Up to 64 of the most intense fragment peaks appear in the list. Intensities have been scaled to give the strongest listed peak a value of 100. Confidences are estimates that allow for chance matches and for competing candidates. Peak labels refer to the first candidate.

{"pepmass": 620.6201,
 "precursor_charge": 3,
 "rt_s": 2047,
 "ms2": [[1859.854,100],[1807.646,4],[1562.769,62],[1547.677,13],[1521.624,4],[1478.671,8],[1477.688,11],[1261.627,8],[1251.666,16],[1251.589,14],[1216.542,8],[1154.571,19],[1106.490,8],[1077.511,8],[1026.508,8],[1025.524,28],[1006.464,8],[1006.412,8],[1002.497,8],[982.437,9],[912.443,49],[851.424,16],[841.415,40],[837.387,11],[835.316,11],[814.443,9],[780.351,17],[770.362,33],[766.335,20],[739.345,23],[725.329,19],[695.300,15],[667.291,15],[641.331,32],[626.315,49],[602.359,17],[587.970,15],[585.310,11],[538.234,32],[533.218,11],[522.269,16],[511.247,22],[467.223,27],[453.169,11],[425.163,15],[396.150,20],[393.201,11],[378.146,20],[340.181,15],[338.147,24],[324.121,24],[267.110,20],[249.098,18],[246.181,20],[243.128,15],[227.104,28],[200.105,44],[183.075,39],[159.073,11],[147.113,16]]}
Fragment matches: 1859.85: parent, 1562.77: y14-H3PO4, 626.32: y11++, 912.44: y8, 200.11: b2, 841.42: y7, 183.08: b2-NH3, 770.36: y6, 641.33: y5, 1025.52: y9, 227.10: EP internal, 338.15: AEH internal, 511.25: b5-H3PO4, 246.18: y2, 267.11: EH internal, 396.15: EHE internal, 1154.57: y10, 249.10: EH-H2O internal, 147.11: y1, 587.97: parent-H3PO4+++, 1547.68: y13, 835.32: b7
Interpretation: AQIS[+79.9663]EPELAAEHEEVK (confident)
PTMs: phosphorylation on S4
Elemental formula: C76H123N20O32P
Calculated mass: 1858.8350 Da
Mass error: +1.9 ppm
Intensity explained: 58%
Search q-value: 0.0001
Neutral mass: 1858.838 Da

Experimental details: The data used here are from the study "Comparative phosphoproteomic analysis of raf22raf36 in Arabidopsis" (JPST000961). Source species: Arabidopsis thaliana. Protein cleavage by trypsin. The mass spectrometer used for acquisition was TripleTOF 5600.